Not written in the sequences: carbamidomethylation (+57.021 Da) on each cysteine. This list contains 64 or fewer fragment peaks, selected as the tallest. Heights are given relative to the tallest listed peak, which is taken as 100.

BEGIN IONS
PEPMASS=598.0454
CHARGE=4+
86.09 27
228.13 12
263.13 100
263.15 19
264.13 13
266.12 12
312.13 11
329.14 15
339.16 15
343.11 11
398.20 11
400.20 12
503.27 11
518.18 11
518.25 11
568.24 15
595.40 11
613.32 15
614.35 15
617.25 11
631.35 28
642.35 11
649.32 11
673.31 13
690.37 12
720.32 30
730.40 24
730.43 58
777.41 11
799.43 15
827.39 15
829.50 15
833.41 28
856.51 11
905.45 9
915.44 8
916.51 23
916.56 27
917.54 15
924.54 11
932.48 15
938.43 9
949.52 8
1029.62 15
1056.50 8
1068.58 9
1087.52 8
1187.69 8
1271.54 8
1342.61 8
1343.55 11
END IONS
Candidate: AQEACGPLEMDSALSVVQNLEK (prob. 0.99)
Modified residues: only the fixed ones
Formula: C99H165N27O37S2
Theoretical neutral mass: 2388.1301 Da
Share of listed intensity explained: 43%
Cleavages seen: 13 of 21
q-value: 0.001
Organism: Homo sapiens
Residues the ladder does not order: A1-E3, P7-L8, E9-M10, S12-A13, N19-K22
Marked peaks: 86.09 = imm. L/I; 312.13 = b_3-NH3; 329.14 = b_3; 400.20 = b_4; 503.27 = y_4; 613.32 = y_5-H2O; 614.35 = y_5-NH3; 617.25 = b_6; 631.35 = y_5; 730.43 = y_6; 799.43 = a_8; 827.39 = b_8; 829.50 = y_7; 915.44 = y_17^2; 916.56 = y_8; 917.54 = y_8+i; 938.43 = b_9-H2O; 1029.62 = y_9; 1087.52 = b_10; 1187.69 = y_11; 1271.54 = b_12-H2O; 1342.61 = b_13-H2O; 1343.55 = b_13-NH3

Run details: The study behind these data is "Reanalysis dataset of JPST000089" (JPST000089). Sample: Homo sapiens. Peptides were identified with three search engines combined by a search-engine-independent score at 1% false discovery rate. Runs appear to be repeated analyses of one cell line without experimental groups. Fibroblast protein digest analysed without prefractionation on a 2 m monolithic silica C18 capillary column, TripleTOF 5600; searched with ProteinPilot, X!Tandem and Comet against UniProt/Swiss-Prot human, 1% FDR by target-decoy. Recorded for this sample: strain: TIG-120; material: dermal fibroblast cells. Proteins were digested with trypsin. Measurements were performed with TripleTOF 5600 as the instrument. Fragment tolerance: 0.5 m/z.